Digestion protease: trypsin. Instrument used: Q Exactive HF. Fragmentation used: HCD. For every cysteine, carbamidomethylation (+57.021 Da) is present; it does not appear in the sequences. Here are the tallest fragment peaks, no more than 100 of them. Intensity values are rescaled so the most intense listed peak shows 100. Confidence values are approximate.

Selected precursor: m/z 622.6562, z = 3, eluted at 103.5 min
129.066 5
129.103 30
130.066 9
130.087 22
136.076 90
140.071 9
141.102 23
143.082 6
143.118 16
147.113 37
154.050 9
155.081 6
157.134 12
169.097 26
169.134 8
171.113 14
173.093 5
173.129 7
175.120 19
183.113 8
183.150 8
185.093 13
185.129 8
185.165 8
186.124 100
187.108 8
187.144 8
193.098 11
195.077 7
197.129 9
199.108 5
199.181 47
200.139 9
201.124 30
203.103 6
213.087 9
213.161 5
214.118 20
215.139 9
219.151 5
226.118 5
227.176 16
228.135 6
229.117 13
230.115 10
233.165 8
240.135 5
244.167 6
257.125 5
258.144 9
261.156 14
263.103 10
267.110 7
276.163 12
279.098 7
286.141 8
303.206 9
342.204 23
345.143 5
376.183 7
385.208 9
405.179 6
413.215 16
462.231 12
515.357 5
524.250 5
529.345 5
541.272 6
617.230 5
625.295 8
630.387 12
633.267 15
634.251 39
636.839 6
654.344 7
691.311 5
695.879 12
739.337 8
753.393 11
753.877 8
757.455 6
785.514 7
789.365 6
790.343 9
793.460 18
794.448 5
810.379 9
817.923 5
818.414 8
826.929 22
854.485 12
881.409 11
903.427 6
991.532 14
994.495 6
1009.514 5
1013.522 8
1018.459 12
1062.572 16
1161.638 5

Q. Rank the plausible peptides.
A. {"NVFDTQVAHSLLQHEK": "99%"}

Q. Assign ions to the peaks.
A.
y1-H2O	129.103
y2-NH3 2+	130.066
y1-NH3	130.087
y1	147.113
a2	186.124
b2	214.118
y2-H2O	258.144
DTQ internal	345.143
y3	413.215
y4-NH3	524.250
y4	541.272
y11-NH3 2+	636.839
y12 2+	695.879
y13 2+	753.393
y14-H2O 2+	817.923
y14-NH3 2+	818.414
y14 2+	826.929
y7	854.485
y8	991.532
y9	1062.572
y10	1161.638

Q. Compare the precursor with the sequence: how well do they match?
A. The computed m/z is 622.6550; the error is therefore +1.9 ppm.